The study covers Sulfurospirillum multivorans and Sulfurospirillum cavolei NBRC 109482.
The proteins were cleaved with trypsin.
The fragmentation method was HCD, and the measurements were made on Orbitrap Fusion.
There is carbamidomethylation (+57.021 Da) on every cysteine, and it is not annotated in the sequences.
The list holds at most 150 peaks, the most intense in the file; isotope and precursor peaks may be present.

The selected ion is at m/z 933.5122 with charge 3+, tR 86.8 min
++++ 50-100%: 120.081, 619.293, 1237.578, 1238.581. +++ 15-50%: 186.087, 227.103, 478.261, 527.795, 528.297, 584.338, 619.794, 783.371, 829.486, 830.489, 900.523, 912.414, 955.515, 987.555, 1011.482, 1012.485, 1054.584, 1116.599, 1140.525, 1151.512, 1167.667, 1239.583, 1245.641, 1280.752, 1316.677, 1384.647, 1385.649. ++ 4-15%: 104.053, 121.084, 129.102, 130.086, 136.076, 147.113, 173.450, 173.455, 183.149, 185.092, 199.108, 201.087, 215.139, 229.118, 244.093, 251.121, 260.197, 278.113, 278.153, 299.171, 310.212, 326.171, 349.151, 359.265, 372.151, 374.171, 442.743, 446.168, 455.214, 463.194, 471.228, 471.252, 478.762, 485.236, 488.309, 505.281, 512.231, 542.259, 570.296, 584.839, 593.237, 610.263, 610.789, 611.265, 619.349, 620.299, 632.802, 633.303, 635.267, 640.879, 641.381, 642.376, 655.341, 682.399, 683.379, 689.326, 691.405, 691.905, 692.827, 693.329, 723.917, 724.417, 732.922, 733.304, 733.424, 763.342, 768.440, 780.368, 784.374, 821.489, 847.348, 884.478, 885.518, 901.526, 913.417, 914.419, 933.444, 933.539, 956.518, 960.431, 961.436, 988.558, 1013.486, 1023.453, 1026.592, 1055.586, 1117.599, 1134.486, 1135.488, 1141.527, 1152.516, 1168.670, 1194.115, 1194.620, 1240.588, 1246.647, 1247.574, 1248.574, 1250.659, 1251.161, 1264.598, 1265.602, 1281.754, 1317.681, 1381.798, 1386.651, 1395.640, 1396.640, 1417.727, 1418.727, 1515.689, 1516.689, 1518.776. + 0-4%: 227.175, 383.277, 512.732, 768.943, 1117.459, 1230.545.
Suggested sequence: RIICVNQAVLLTTAEESAPIMEVLK, probability 0.99
Modified residues: only the fixed ones
Chemical formula: C122H212N32O38S2
Monoisotopic mass: 2797.5082 Da
Error: +2.4 ppm
Intensity explained: 40%
Backbone bonds with an ion: 19 of 24
Taxon: Sulfurospirillum multivorans
Observed mass: 2797.515 Da
Order not fixed by the main ion series: R1-I3, C4-V5, N6-Q7, P19-I20
Peak annotations:
ion	m/z
imm. M	104.053
y1-H2O	129.102
y1-NH3	130.086
y1	147.113
y2	260.197
int QAV	299.171
y3	359.265
b3	383.277
b7++	442.743
int PIME	471.228
b8++	478.261
b8++ iso1	478.762
y4	488.309
b9++	527.795
b9++ iso1	528.297
int PIMEV	570.296
b10++	584.338
b10++ iso1	584.839
y5	619.349
b11++	640.879
b11++ iso1	641.381
b5	642.376
b12-H2O++	682.399
int PIMEVL	683.379
b12++	691.405
b12++ iso1	691.905
b13-H2O++	732.922
b13-H2O++ iso1	733.424
b14-H2O++	768.440
b14-H2O++ iso1	768.943
y7	829.486
y7 iso1	830.489
b7	884.478
y8	900.523
y8 iso1	901.526
b8	955.515
b8 iso1	956.518
y9	987.555
y9 iso1	988.558
a9	1026.592
b9	1054.584
b9 iso1	1055.586
y10	1116.599
y10 iso1	1117.599
b10	1167.667
b10 iso1	1168.670
y11	1245.641
y11 iso1	1246.647
b11	1280.752
b11 iso1	1281.754
y12	1316.677
y12 iso1	1317.681
b12	1381.798
y13	1417.727
y13 iso1	1418.727
y14	1518.776